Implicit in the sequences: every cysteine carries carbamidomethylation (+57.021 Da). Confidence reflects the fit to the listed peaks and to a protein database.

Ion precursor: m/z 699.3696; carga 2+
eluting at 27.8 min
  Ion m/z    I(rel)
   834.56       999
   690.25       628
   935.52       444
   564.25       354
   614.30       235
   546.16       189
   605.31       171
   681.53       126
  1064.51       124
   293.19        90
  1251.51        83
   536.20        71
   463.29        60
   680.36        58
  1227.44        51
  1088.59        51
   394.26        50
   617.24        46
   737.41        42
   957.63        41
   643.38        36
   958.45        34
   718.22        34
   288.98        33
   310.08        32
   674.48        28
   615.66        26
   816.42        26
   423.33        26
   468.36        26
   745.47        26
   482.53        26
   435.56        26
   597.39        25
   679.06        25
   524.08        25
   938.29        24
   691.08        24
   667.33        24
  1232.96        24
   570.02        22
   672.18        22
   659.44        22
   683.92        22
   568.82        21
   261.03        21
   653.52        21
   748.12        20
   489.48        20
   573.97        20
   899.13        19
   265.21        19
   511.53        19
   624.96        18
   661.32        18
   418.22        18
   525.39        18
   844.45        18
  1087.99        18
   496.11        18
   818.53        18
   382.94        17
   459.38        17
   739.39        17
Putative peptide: GIYETPGGSILYK, secure
Mods: none; Elemental formula: C65H100N14O20; Monoisotopic mass: 1396.7238 Da; Precursor mass error: +0.6 ppm; Explained intensity: 77%; Bond coverage: 9 of 12; Source protein: Argininosuccinate synthase (argG, A0A1F2PKQ5); Species: Acetobacterium wieringae; Order not shown by the fragments: G1-I2, G8-I10
Explained peaks: 310.08 -> y2 +YK | 423.33 -> y3 +L | 680.36 -> y6 +GSI | 737.41 -> y7 +G | 834.56 -> y8 +P | 935.52 -> y9 +T | 468.36 -> y9(2+) | 1064.51 -> y10 +E | 1227.44 -> y11 +Y | 614.30 -> y11(2+) | 463.29 -> b4 | 564.25 -> b5 +T | 661.32 -> b6 +P | 718.22 -> b7 +G | 1088.59 -> b11 | 1251.51 -> b12 +Y | 293.19 -> y2-NH3 | 816.42 -> y8-H2O | 546.16 -> b5-H2O | 643.38 -> b6-H2O | 605.31 -> y5-H2O or y11-H2O(2+) | 690.25 -> parent-H2O(2+)

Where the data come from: Species in the dataset: Acetobacterium wieringae and Anaerotignum neopropionicum DSM 3847. Sample details: strain: Acetobacterium wieringae strain JM + Anaerotignum neopropionicum DSM 3847; material: cell pellet; treatment: carbon monoxide with 20 mM acetate; medium: basal medium with 1 mM formate, 0.1 g/L yeast extract, 20 mM acetate, CO/N2/CO2 (50:30:20) headspace; time: day 4; extract: SDS lysate, in-gel trypsin digest; fraction: gel slice 2. Peptides were produced with trypsin as the protease. Fragmentation: CID; instrument: LTQ Orbitrap. Expect fragment mass errors of up to 0.5 m/z.